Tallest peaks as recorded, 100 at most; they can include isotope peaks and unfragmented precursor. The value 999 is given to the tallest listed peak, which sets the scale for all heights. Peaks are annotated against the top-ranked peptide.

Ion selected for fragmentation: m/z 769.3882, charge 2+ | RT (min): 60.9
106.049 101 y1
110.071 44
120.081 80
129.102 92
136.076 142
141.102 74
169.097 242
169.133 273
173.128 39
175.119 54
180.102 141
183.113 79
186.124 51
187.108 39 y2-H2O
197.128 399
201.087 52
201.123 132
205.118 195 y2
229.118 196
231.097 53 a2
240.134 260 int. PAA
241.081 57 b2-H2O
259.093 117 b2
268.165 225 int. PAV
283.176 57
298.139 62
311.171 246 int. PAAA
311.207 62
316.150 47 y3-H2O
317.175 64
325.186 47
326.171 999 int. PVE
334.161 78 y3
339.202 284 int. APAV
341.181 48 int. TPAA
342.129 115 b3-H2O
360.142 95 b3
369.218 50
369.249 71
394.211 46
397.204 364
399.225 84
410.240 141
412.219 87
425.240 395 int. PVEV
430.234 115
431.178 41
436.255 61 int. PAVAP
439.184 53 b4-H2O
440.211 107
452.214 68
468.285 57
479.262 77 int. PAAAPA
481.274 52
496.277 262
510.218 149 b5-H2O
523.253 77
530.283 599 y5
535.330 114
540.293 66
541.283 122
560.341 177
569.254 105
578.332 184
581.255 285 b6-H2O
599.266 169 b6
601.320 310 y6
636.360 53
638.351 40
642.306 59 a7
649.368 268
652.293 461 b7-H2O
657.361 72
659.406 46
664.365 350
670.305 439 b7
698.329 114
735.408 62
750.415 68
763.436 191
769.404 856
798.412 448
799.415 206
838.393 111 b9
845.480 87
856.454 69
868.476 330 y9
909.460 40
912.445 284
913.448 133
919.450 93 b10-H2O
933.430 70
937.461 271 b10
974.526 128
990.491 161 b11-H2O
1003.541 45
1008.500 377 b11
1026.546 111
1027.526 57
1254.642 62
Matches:
#1 EETPAAAPAVAPVEVS, 99%
PTMs: none
Molecular formula: C67H108N16O25
Calculated monoisotopic mass: 1536.7672 Da
Mass error: -3.4 ppm
Intensity explained: 46%
Bond coverage: 10 of 15
From protein: Uncharacterized protein (SMACR_03483, A0A8S8ZQJ9)
Protein positions: 111-126
Neutral mass: 1536.762 Da
Specificity: one end was not made by the enzyme
Order not fixed by the main ion series: P4-A6, P8-A9, P12-V13

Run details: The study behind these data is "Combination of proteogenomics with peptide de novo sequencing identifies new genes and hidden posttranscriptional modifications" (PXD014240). Sample organism: Sordaria macrospora. Protease for the digest: trypsin.